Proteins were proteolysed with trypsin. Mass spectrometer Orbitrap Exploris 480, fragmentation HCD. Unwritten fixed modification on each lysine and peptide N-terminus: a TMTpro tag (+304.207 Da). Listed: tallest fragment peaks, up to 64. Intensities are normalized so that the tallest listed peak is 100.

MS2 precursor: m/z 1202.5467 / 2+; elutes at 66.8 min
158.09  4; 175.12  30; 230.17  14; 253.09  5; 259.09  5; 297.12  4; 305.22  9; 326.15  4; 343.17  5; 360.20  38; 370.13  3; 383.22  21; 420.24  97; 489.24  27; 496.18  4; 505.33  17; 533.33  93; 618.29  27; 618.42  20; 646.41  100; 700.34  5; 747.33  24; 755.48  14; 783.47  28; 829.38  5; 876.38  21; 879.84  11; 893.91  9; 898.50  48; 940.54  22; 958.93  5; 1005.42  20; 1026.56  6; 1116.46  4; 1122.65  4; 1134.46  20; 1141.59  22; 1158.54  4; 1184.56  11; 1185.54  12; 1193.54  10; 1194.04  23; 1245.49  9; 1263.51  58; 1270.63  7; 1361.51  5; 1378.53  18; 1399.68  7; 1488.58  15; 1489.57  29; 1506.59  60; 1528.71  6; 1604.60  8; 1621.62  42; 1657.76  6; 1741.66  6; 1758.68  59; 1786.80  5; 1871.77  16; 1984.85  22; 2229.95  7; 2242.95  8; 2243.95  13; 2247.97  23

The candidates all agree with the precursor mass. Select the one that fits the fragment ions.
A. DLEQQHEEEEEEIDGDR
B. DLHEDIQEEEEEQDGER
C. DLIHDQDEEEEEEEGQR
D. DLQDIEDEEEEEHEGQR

Final answer: C, DLIHDQDEEEEEEEGQR.

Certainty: 0.99
Identified fragments: 646.41 -> b3; 420.24 -> b1; 533.33 -> b2; 1506.59 -> y12; 1758.68 -> y14; 1263.51 -> y10; 898.50 -> b5; 1621.62 -> y13; 360.20 -> y3; 175.12 -> y1; 1489.57 -> y12-NH3; 783.47 -> b4; 618.29 -> y5; 489.24 -> y4; 747.33 -> y6; 1194.04 -> precursor-NH3²⁺; 1141.59 -> b7; 1984.85 -> y16; 876.38 -> y7; 618.42 -> a3; 1134.46 -> y9; 1005.42 -> y8; 1378.53 -> y11; 505.33 -> a2; 1871.77 -> y15; 1488.58 -> y12-H2O; 755.48 -> a4; 879.84 -> y14²⁺; 1193.54 -> precursor-H2O²⁺; 305.22 -> intact tag; 1245.49 -> y10-H2O; 893.91 -> b12²⁺; 1604.60 -> y13-NH3; 1399.68 -> b9; 1270.63 -> b8; 1657.76 -> b11; 1528.71 -> b10; 1026.56 -> b6; 1741.66 -> y14-NH3; 1361.51 -> y11-NH3; 253.09 -> int. HD; 1786.80 -> b12; 700.34 -> b9²⁺; 259.09 -> int. EE; 343.17 -> y3-NH3; 829.38 -> b11²⁺; 158.09 -> y1-NH3; 1116.46 -> y9-H2O; 496.18 -> int. HDQD